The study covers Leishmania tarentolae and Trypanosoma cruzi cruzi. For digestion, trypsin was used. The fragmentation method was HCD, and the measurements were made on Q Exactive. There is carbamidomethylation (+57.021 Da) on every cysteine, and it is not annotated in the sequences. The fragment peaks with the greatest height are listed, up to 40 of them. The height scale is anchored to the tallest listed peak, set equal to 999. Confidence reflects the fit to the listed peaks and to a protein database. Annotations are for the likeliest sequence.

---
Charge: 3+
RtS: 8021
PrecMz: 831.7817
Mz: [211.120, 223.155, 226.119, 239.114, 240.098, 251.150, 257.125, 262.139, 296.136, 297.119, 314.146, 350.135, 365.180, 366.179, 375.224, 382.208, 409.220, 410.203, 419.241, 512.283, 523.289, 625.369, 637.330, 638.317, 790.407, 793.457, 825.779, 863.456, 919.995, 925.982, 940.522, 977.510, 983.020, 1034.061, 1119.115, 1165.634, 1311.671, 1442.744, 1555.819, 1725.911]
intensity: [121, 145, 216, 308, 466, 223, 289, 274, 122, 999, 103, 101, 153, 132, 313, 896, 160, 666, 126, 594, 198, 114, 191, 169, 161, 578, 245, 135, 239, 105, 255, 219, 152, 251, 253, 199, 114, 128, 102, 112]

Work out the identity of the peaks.
y2 +DK at 262.139 | y3 +I at 375.224 | y4 +H at 512.283 | y5 +I at 625.369 | y7 +PA at 793.457 | y8 +F at 940.522 | y10 +PQ at 1165.634 | y14 at 1725.911 | y14^2+ at 863.456 | y15^2+ +L at 919.995 | y16^2+ +D at 977.510 | y17^2+ +L at 1034.061 | y19^2+ +GL at 1119.115 | b2 +QQ at 257.125 | b3 +G at 314.146 | b2-H2O at 239.114 | b2-NH3 at 240.098 | b3-H2O at 296.136 | b3-NH3 at 297.119 | b4-H2O at 409.220 | b4-NH3 at 410.203 | b5-NH3 at 523.289 | b6-H2O at 637.330 | b6-NH3 at 638.317 | b11-NH3 at 1311.671 | b16-H2O^2+ at 925.982 | b17-NH3^2+ at 983.020 | p-H2O^3+ at 825.779 | IH-CO internal at 223.155 | QP internal at 226.119 | IH internal at 251.150 | HID internal at 366.179 | PAIH internal at 419.241

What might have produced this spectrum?
QQGLLDLFERQPQFPAIHIDK
Probability correct: 0.99

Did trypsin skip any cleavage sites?
Cleavage was missed after R10, for a total of 1.

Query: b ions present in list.
b2 and b3.

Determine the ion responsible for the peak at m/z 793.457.
m/z 793.457: y7, the last 7 residues (PAIHIDK), charge 1+.

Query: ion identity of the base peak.
The peak at m/z 297.119 comes from b3-NH3, that is, the first 3 residues (QQG), charge 1+ after loss of ammonia.